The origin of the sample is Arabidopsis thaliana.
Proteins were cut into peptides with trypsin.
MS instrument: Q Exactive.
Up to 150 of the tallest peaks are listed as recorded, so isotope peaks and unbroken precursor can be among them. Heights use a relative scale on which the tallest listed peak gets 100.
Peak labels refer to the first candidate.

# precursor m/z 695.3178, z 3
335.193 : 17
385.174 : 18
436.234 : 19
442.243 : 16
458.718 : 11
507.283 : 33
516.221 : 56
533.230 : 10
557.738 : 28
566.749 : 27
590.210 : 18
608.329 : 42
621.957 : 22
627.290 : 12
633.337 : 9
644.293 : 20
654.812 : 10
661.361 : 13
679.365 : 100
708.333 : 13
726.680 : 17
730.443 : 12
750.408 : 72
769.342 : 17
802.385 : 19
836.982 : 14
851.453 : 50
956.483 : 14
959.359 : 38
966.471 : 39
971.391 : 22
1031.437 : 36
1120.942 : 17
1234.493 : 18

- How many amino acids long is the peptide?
  It contains 20 residues.

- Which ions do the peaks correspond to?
  m/z 679.365: y7+
m/z 750.408: y8+
m/z 851.453: y9+
m/z 608.329: y6+
m/z 966.471: y10+
m/z 507.283: y5+
m/z 971.391: b9+
m/z 644.293: b6+
m/z 436.234: y4+
m/z 590.210: internal PDDFD
m/z 769.342: y15-H2O++
m/z 335.193: y3+
m/z 661.361: y7-H2O+

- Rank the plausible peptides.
  SDPTKDPDDFDTAATATTSK (prob. 0.99)

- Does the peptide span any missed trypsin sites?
  1: after K5.

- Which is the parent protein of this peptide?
  Outer envelope membrane protein 7 (OEP7, Q9SVC4), residues 42 to 61.

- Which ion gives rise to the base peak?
  The peak at m/z 679.365 is y7+: the last 7 residues (ATATTSK), charge 1+.

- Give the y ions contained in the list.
  y3, y4, y5, y6, y7, y8, y9 and y10.